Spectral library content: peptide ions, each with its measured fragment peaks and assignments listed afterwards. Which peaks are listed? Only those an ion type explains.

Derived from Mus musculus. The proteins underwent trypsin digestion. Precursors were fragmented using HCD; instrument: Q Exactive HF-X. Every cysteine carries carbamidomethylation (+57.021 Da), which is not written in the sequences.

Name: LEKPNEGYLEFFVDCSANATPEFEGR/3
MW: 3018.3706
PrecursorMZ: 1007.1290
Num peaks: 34
120.08 34 imm(F)
133.04 6 imm(C(cam))
136.08 11 imm(Y)
175.12 12 y1
215.14 5 a2
227.10 5 int(PE)
232.14 15 y2
243.13 8 b2
295.14 6 int(FF)
341.15 4 int(PNE)
361.19 10 y3
367.68 10 y6^2
508.25 14 y4
561.23 5 int(PNEGY)
637.29 5 y5
674.31 5 int(PNEGYL)
711.37 4 b6
734.35 100 y6
835.40 49 y7
888.43 5 y8-H2O
906.43 28 y8
931.45 12 b8
1020.48 35 y9
1044.52 7 b9
1091.51 21 y10
1173.57 8 b10
1174.58 9 b10 iso1
1178.54 16 y11
1320.64 10 b11
1338.59 5 y12
1339.59 7 y12 iso1
1453.60 15 y13
1552.68 5 y14
1566.78 4 b13
ID confidence: 99%

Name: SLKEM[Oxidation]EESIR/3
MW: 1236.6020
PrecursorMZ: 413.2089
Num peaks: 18
102.06 29 imm(E)
173.13 100 a2
175.12 25 y1
201.12 17 b2
288.20 11 y2
375.24 44 y3
391.87 10 prec-CH4SO^3
486.27 9 y4-H2O
487.25 24 y4-NH3
504.28 16 y4
510.25 15 y8-H2O^2
510.74 11 y8-NH3^2
519.25 54 y8^2
575.79 12 y9^2
615.31 7 y5-H2O
633.32 7 y5
845.40 6 y7-CH4SO
909.39 10 y7
ID confidence: 99%

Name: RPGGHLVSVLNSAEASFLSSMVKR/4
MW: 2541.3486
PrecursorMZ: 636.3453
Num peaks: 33
102.06 13 imm(E)
104.05 16 imm(M)
110.07 34 imm(H)
120.08 100 imm(F)
159.11 29 int(VS-CO)
173.13 12 int(LS-CO)
175.12 15 y1
187.11 34 int(VS)
201.12 23 int(LS)
253.14 9 b5^2
309.68 28 b6^2
359.21 20 b7^2
393.72 28 b8-H2O^2
402.73 24 b8^2
443.26 27 b9-H2O^2
452.26 11 b9^2
505.26 31 b5
508.80 9 b10^2
565.82 11 b11^2
600.34 11 b6-H2O
609.34 15 b12^2
618.34 17 b6
620.35 15 y5
707.39 41 y6
709.38 18 b14^2
755.38 10 y14-NH3^2
763.89 12 y14^2
820.46 27 y7
903.51 10 b9
913.47 10 y17^2
967.55 11 y8
1054.57 14 y9
1125.60 13 y10
ID confidence: 99%

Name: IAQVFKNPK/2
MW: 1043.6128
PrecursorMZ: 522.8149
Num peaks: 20
101.07 35 imm(Q)
120.08 61 imm(F)
129.10 100 y1-H2O
130.09 14 y1-NH3
147.11 37 y1
157.13 40 a2
185.13 30 b2
244.17 21 y2
313.19 31 b3
358.21 13 y3
422.24 35 y7-NH3^2
430.75 25 y7^2
466.27 48 y8^2
486.30 12 y4
633.37 39 y5
732.44 40 y6
801.45 9 b7
843.47 12 y7-NH3
860.50 17 y7
931.53 18 y8
ID confidence: 99%

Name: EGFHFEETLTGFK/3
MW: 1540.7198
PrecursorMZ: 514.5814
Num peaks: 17
102.06 33 a1
110.07 74 imm(H)
120.08 46 imm(F)
129.10 33 y1-H2O
130.09 22 y1-NH3
147.11 47 y1
294.18 17 y2
351.20 37 y3
452.25 100 y4
453.19 37 b4-H2O
565.34 32 y5
600.26 30 b5-H2O
666.38 34 y6
729.30 42 b6-H2O
795.42 25 y7
858.34 33 b7-H2O
959.39 17 b8-H2O
ID confidence: 99%